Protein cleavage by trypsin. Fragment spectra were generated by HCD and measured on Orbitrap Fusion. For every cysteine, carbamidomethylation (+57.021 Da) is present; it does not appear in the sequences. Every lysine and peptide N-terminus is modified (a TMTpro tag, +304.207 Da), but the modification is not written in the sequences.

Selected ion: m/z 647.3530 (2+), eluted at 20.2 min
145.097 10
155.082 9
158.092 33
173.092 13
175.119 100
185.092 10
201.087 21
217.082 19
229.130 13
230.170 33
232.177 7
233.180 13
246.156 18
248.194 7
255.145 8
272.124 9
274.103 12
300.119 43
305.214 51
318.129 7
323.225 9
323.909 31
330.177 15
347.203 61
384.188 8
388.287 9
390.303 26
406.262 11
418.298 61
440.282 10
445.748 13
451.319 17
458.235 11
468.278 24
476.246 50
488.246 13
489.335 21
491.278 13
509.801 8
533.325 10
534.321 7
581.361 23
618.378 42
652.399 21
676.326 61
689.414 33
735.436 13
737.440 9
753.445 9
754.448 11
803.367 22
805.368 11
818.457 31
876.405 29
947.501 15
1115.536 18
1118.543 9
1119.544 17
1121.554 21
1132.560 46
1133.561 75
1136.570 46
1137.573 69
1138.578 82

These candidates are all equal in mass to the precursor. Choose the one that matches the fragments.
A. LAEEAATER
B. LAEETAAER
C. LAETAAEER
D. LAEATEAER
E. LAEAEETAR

It's E: LAEAEETAR. The number of matched b and y ions is 9 for A, 7 for B, 7 for C, 8 for D and 13 for E.

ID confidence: 0.99
Peak assignments: y1 = 175.119, y3 = 347.203, b1 = 418.298, y6 = 676.326, whole tag = 305.214, y4 = 476.246, b3 = 618.378, y1-NH3 = 158.092, b4 = 689.414, b5 = 818.457, y8 = 876.405, a1 = 390.303, b2 = 489.335, y2 = 246.156, y3-NH3 = 330.177, b6 = 947.501, y2-NH3 = 229.130, y7 = 805.368, y4-H2O = 458.235, int(AEA) = 272.124